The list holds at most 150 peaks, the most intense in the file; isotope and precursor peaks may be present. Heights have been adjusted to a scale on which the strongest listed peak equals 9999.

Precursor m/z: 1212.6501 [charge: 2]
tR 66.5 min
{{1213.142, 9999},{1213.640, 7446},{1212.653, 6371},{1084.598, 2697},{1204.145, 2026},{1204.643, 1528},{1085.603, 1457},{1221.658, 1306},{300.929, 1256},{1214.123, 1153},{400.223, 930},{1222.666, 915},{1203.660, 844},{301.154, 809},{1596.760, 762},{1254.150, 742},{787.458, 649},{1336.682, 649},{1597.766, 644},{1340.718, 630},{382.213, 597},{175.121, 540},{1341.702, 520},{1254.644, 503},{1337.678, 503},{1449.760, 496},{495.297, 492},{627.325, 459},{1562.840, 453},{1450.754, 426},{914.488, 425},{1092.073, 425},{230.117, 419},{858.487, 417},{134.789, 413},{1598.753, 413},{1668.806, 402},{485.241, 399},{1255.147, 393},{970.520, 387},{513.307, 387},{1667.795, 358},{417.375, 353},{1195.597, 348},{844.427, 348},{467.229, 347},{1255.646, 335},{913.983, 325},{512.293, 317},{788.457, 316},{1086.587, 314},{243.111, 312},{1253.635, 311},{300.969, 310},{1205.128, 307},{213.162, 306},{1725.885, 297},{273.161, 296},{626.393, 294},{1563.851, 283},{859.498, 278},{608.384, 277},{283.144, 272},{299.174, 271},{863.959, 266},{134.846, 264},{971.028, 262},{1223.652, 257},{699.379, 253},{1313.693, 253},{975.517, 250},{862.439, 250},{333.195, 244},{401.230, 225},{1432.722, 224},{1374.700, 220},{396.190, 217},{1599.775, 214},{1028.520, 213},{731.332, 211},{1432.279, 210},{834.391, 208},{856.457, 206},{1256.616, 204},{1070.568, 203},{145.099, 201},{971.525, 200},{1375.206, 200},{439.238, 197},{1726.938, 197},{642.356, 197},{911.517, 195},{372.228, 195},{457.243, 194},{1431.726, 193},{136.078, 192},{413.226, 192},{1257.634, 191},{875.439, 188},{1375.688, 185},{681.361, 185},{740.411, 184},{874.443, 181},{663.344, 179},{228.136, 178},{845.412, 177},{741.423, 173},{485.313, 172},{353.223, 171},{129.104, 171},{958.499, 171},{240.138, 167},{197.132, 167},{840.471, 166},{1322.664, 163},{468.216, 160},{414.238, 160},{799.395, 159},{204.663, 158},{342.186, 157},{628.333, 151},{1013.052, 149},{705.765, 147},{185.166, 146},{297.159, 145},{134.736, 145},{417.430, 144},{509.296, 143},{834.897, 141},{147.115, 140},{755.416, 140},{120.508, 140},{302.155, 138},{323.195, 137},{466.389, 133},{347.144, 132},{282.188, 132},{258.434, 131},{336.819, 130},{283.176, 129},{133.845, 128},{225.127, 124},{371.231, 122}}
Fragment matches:
175.121 y1
787.458 y7
858.487 y8
1084.598 y10
1221.658 y11
1336.682 y12
1449.760 y13
1562.840 y14
1725.885 y15
913.983 y16++
970.520 y17++
485.241 b5
699.379 b7
862.439 b8
975.517 b9
1203.660 b11
1340.718 b12
840.471 y8-H2O
1431.726 y13-H2O
1432.722 y13-NH3
225.127 b2-H2O
396.190 b4-H2O
467.229 b5-H2O
468.216 b5-NH3
681.361 b7-H2O
844.427 b8-H2O
845.412 b8-NH3
958.499 b9-NH3
1070.568 b10-H2O
1322.664 b12-H2O
457.243 a5
1204.145 prec-NH3++
243.111 int NGA
136.078 Imm-Y
788.457 y7 13C
859.498 y8 13C
914.488 y16++ 13C
971.028 y17++ 13C
971.525 y17++ 13C2
1085.603 y10 13C
1204.643 prec-NH3++ 13C
1222.666 y11 13C
1337.678 y12 13C
1450.754 y13 13C
1563.851 y14 13C
Proposed peptide: EINGALTYLLDHPEAPLSALMR
Estimated probability: 0.99
Not ruled out: none
Calculated monoisotopic mass: 2423.2519 Da; Precursor error: +13.9 ppm; Share of listed intensity explained: 31%; Bonds covered: 11 of 21; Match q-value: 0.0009

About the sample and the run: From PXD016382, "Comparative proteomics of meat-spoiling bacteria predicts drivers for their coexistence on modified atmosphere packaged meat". The sample: material: bacterial cells; medium: meat simulation medium; time: exponential growth phase. The enzyme used for digestion was trypsin. Instrument used: Q Exactive HF-X. Fragmentation used: HCD.